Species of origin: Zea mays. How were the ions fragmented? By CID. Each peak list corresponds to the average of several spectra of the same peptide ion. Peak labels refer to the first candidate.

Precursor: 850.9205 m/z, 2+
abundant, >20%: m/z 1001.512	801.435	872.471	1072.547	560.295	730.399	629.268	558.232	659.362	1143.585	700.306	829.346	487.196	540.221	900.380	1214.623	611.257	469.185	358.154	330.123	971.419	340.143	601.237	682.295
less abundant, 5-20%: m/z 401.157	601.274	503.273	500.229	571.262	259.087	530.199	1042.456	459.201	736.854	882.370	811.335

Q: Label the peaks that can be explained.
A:
503.273  y5
560.295  y6 +G
659.362  y7 +V
730.399  y8 +A
801.435  y9 +A
872.471  y10 +A
1001.512  y11 +E
1072.547  y12 +A
1143.585  y13 +A
1214.623  y14 +A
736.854  y16²⁺ +EE
358.154  b3 +EVE
487.196  b4 +E
558.232  b5 +A
629.268  b6 +A
700.306  b7 +A
829.346  b8 +E
900.380  b9 +A
971.419  b10 +A
1042.456  b11 +A
340.143  b3-H2O
469.185  b4-H2O
540.221  b5-H2O
611.257  b6-H2O
682.295  b7-H2O
811.335  b8-H2O
882.370  b9-H2O
459.201  a4
601.274  a6
259.087  internal EE
330.123  internal EEA
401.157  internal EEAA

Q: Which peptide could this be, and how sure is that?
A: EVEEAAAEAAAVGGEAVK
Posterior probability: 0.99
Alternative assignments: none

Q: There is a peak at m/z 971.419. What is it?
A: The peak at m/z 971.419 is assigned to b10, which represents the first 10 residues (EVEEAAAEAA), charge 1+.

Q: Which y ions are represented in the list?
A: y5, y6, y7, y8, y9, y10, y11, y12, y13, y14 and y16.

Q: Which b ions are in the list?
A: b3, b4, b5, b6, b7, b8, b9, b10 and b11.